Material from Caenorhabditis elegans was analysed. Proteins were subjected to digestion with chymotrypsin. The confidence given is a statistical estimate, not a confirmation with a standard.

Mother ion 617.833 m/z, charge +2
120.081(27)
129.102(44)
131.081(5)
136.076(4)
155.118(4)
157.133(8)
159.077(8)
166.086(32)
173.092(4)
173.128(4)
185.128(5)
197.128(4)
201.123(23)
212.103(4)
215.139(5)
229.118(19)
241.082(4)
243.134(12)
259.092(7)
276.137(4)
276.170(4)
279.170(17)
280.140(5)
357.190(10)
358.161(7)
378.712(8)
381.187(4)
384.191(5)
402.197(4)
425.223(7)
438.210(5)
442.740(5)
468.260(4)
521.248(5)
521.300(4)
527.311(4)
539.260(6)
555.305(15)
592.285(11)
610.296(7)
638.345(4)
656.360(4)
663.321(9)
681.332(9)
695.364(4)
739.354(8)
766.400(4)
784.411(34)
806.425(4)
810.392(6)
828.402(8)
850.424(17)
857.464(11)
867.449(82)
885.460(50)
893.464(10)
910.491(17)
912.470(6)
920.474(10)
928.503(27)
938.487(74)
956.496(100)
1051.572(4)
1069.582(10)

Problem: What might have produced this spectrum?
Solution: KFAAHTGATAIF - secure

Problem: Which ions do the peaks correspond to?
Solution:
120.081	immonium F
131.081	int(TG-CO)
157.133	int(AI-CO)
159.077	int(TG)
166.086	y1
173.092	int(AT)
185.128	int(AI)
276.170	b2
279.170	y2
280.140	int(AAH)
357.190	b7++
381.187	int(AAHT)
384.191	b8-NH3++
527.311	a5
555.305	b5
638.345	b6-H2O
695.364	b7-H2O
766.400	b8-H2O
784.411	b8
857.464	a9
867.449	b9-H2O
885.460	b9
928.503	a10
938.487	b10-H2O
956.496	b10
1051.572	b11-H2O
1069.582	b11